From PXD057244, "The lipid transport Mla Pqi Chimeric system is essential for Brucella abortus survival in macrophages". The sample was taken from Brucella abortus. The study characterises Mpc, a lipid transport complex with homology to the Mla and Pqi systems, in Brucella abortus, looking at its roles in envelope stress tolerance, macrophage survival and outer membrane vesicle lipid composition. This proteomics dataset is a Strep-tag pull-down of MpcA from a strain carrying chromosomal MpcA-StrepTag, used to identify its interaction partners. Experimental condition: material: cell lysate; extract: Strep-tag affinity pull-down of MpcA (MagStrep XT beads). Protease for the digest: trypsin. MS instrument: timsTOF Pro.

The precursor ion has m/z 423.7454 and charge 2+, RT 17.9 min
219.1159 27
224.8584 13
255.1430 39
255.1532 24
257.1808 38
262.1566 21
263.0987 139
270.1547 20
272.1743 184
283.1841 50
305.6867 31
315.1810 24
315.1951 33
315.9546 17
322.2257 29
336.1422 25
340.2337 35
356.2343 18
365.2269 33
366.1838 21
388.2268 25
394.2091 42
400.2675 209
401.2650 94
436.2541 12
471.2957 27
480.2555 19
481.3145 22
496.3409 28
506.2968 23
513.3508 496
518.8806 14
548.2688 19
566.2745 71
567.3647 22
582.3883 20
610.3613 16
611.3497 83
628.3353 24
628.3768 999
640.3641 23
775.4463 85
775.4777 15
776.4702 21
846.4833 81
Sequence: AFDIKPR (0.99)
Monoisotopic mass: 845.4759 Da
Backbone bonds with an ion: 5 of 6
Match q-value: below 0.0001
From protein: Hypothetical fatty oxidation complex, beta subunit (BruAb2_0438, Q578S2)
Position in protein: 276-282
Identified fragments: 272.17 y2, 400.27 y3, 513.35 y4, 257.18 y4 2+, 628.38 y5, 775.45 y6, 388.23 y6 2+, 219.12 b2, 255.14 y2-NH3, 610.36 y5-H2O, 611.35 y5-NH3, 305.69 y5-H2O 2+, 846.48 precursor